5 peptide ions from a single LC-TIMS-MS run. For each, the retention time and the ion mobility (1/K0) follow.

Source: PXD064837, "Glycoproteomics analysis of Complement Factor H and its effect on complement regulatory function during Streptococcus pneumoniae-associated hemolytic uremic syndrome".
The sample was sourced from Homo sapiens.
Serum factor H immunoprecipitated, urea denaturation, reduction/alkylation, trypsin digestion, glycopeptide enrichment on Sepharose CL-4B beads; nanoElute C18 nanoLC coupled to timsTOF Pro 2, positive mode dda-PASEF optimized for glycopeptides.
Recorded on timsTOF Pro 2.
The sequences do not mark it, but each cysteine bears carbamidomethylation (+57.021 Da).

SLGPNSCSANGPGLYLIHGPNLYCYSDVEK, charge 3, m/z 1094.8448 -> 1/K0 1.056, RT 17.0 min
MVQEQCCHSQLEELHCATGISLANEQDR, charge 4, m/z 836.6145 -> 1/K0 0.917, RT 12.7 min
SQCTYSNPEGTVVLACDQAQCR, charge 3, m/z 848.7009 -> 1/K0 1.058, RT 11.7 min
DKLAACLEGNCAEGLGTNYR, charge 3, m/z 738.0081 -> 1/K0 0.936, RT 12.1 min
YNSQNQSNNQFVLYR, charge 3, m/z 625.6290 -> 1/K0 0.879, RT 12.3 min